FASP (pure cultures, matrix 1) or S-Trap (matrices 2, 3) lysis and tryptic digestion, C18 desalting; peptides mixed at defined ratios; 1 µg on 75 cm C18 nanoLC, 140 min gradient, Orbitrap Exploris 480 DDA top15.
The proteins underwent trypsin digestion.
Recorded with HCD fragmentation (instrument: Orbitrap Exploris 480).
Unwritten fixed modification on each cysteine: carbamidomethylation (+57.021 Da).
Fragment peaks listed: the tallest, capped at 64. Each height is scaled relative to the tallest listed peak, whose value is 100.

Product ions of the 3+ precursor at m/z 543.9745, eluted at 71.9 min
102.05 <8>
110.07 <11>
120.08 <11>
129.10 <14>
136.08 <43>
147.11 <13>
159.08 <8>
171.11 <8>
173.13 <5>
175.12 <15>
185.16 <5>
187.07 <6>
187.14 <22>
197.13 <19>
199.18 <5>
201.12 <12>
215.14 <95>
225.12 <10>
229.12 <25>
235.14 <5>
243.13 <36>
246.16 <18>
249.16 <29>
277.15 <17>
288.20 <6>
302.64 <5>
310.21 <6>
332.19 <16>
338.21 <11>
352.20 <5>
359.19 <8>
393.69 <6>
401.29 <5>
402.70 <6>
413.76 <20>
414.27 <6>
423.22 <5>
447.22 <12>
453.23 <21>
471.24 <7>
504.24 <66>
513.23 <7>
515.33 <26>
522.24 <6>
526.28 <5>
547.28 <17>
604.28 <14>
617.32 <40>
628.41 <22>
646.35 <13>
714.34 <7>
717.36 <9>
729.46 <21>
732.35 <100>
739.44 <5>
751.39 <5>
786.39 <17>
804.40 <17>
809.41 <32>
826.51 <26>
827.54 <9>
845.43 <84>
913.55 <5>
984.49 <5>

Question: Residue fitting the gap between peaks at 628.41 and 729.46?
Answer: Here the gap is 101.05, a match for threonine (T) with its residue mass of 101.05.

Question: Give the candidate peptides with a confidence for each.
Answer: TIHHDLSPTLNLIR
Match confidence: 0.99

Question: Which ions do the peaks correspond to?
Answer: 110.07 imm. H, 175.12 y1, 187.14 a2, 197.13 b2-H2O, 215.14 b2, 288.20 y2, 302.64 b5 2+, 352.20 b3, 359.19 b6 2+, 393.69 b7-H2O 2+, 401.29 y3, 402.70 b7 2+, 413.76 y7 2+, 471.24 b4-H2O, 515.33 y4, 604.28 b5, 628.41 y5, 717.36 b6, 729.46 y6, 786.39 b7-H2O, 804.40 b7, 826.51 y7, 913.55 y8, 984.49 b9-H2O